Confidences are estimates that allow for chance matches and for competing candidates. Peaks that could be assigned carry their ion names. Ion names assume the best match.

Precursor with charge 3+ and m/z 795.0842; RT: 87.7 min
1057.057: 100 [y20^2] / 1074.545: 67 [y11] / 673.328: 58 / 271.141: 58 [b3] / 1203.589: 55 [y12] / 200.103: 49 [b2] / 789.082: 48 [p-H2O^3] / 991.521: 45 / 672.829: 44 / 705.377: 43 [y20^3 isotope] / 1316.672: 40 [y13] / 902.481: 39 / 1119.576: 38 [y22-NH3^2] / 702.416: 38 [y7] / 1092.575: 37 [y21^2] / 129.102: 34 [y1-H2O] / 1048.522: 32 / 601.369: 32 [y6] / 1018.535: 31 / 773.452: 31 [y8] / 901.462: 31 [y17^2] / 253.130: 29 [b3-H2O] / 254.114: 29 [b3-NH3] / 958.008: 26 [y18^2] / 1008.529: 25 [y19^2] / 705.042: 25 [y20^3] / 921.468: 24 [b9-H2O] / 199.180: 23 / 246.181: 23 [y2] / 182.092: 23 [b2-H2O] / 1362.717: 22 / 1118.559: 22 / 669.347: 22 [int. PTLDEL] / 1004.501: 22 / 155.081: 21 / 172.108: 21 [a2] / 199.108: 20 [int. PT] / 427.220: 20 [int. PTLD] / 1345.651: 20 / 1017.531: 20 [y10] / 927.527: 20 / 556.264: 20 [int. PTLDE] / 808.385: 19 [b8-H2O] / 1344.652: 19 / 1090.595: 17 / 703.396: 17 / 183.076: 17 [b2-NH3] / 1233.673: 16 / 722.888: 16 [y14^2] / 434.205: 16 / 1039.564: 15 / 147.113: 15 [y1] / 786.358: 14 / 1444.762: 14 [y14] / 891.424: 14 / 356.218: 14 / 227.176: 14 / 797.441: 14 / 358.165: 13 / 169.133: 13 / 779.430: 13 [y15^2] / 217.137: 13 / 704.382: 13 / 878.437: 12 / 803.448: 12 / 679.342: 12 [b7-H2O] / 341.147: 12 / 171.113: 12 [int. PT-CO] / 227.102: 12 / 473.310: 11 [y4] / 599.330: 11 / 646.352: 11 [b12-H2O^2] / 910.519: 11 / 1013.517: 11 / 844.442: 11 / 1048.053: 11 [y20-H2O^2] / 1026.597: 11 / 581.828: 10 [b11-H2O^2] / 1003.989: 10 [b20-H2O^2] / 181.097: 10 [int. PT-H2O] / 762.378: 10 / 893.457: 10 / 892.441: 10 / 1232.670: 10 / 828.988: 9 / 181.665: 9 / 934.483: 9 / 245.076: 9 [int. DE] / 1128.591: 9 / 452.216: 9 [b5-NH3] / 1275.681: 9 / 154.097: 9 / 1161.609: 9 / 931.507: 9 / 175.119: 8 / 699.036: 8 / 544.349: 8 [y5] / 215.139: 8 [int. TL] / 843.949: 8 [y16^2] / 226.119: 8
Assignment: QAAPTLDELKLEGDEATGANIVK [near certain, 99%]
PTMs: none
Monoisotopic mass: 2382.2278 Da
Error: +1.2 ppm
Bonds covered: 19 of 22
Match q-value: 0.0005
Organism: Mycobacterium tuberculosis
Termini: one end was not made by the enzyme
Order not shown by the fragments: Q1-A2, D14-E15, N20-I21

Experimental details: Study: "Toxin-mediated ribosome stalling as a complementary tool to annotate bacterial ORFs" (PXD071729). The biological material was derived from Mycobacterium tuberculosis H37Rv. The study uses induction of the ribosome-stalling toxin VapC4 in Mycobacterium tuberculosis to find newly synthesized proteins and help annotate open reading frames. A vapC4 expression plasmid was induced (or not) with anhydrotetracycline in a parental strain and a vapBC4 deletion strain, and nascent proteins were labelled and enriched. Proteolysis: trypsin. The instrument in this experiment was Orbitrap Eclipse.